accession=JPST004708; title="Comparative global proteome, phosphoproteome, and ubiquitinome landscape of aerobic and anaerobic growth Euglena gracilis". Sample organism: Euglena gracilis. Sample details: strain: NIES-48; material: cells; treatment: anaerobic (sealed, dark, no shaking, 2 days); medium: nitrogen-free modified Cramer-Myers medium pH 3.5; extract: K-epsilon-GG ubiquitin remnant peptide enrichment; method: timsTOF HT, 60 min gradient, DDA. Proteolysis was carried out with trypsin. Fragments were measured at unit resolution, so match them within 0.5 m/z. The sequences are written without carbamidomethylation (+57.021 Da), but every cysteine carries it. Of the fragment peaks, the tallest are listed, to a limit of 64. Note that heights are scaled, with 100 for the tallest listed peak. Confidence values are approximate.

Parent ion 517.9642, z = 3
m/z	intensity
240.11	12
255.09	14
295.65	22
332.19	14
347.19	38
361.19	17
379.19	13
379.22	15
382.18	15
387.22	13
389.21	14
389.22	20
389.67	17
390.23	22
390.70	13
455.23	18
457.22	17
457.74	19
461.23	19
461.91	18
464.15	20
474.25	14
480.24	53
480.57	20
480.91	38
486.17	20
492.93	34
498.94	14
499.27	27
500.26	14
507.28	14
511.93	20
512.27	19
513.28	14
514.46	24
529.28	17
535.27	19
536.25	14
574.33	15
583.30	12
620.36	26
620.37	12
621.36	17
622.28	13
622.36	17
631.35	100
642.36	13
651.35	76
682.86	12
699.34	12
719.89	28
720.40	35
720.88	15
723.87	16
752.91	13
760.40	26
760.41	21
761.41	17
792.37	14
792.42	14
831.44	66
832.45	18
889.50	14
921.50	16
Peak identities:
389.22  y2
631.35  y4
760.40  y5
831.44  y6
651.35  y10(2+)
720.40  y11(2+)
480.24  y11(3+)
379.22  b3
507.28  b4
620.36  b5
792.37  b7
921.50  b8
461.23  b8(2+)
361.19  b6(2+) or b3-H2O
512.27  p-H2O(3+)
832.45  y6 M+1
Call: IHKQLTAELEK(gg)K, probability 95%
Modifications: a diglycine remnant of ubiquitin on K11; Formula: C68H118N20O21; Bonds covered: 9 of 11; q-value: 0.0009; Stretches of unproven order: L9-E10, K11-K12